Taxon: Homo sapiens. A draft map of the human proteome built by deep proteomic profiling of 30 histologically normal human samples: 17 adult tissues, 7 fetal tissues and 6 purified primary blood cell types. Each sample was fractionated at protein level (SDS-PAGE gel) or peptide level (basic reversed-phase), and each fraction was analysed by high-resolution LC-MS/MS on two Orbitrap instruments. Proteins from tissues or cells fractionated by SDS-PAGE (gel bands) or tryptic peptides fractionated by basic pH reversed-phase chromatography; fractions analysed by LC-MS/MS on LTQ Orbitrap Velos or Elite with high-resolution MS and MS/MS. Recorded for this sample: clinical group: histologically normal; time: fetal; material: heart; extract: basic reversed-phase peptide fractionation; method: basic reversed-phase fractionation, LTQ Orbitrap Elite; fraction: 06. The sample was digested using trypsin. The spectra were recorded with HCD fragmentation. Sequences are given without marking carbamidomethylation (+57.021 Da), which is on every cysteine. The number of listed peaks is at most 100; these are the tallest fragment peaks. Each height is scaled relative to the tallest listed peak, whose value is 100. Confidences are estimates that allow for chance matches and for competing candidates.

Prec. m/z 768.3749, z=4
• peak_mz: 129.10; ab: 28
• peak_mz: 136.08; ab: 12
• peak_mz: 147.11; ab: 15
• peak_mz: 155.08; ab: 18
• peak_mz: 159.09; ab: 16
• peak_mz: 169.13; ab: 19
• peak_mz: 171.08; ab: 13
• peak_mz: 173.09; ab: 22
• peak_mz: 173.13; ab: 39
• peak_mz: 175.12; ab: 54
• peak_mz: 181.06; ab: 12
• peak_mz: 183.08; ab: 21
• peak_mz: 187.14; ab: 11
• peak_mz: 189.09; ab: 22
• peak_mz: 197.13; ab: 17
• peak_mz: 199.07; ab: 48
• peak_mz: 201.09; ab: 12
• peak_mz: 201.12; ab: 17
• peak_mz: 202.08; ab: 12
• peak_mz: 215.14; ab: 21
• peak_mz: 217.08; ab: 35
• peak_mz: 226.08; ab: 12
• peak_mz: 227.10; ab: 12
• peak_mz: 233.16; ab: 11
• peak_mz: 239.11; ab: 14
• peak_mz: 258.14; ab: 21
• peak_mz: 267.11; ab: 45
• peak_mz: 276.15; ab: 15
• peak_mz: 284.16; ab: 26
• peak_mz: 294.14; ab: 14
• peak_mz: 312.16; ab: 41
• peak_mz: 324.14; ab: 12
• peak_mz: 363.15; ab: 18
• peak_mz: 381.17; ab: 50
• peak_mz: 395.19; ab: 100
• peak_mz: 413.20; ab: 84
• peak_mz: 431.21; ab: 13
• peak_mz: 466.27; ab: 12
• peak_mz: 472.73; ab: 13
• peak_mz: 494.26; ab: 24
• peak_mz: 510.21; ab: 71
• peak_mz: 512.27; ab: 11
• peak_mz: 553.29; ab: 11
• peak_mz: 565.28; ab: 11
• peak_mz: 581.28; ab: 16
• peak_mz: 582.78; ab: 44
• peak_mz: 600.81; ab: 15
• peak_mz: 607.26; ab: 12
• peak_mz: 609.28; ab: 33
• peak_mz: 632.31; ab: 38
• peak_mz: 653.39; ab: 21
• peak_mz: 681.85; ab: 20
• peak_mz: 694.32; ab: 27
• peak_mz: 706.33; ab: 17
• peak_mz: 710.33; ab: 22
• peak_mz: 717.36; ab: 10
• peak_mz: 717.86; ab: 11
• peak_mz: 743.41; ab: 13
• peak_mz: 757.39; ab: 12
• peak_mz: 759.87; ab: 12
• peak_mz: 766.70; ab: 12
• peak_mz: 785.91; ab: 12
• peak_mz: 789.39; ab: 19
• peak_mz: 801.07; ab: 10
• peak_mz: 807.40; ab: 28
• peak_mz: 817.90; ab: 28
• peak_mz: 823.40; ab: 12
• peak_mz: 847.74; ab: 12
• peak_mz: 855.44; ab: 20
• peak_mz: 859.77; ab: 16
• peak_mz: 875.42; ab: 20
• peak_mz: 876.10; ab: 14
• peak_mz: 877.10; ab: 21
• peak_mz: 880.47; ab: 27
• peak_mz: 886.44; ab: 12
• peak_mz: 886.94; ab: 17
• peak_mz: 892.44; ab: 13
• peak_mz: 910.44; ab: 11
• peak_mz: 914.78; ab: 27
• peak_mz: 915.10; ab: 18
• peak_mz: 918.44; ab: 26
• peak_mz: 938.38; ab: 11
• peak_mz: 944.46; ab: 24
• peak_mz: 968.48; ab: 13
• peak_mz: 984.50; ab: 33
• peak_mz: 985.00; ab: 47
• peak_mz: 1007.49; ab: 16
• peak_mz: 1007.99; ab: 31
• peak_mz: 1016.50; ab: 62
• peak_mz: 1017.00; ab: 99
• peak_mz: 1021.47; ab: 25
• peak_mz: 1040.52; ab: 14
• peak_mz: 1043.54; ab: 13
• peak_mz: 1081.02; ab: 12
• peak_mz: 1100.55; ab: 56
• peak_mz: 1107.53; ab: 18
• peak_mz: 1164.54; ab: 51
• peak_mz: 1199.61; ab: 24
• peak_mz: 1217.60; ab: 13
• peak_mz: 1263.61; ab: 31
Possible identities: {"ESITVGWHEPVSNGGSAVVGYHLEM[Oxidation]KDR": 0.99}
Modified residues: oxidation on M25
Formula: C133H204N38O44S
Monoisotopic mass: 3069.4614 Da
Explained intensity: 62%
Cleavages seen: 19 of 27
Protein: Titin (TTN, Q8WZ42)
Protein positions: 27611-27638
Fragment annotation: y1 = 175.12, y4 = 565.28, y5 = 694.32, y6 = 807.40, y7 = 944.46, y7(2+) = 472.73, y8 = 1107.53, y9 = 1164.54, y9(2+) = 582.78, y10 = 1263.61, y10(2+) = 632.31, y11(2+) = 681.85, y12(2+) = 717.36, y14(2+) = 789.39, y15(2+) = 817.90, y17(2+) = 918.44, y19(2+) = 1016.50, y20(2+) = 1081.02, y21(3+) = 766.70, y23(3+) = 847.74, b2 = 217.08, b4 = 431.21, b8 = 910.44, y6-CH4SO = 743.41, y7-CH4SO = 880.47, y9-CH4SO = 1100.55, y10-CH4SO = 1199.61, y14-CH4SO(2+) = 757.39, y15-CH4SO(2+) = 785.91, y17-CH4SO(2+) = 886.44, y19-CH4SO(2+) = 984.50, y19-H2O(2+) = 1007.49, y19-NH3(2+) = 1007.99, b2-H2O = 199.07, b3-H2O = 312.16, b4-H2O = 413.20, b5-H2O = 512.27, b8-H2O = 892.44, b9-H2O = 1021.47, b11-H2O = 1217.60, b13-NH3(2+) = 710.33, a2 = 189.09, int GGS = 202.08, int TVG = 258.14, int PVS = 284.16, int GWH = 381.17, int GWHE = 510.21, imm. Y = 136.08, imm. W = 159.09, y12(2+)+i = 717.86, y17-CH4SO(2+)+i = 886.94, y19-CH4SO(2+)+i = 985.00, y19(2+)+i = 1017.00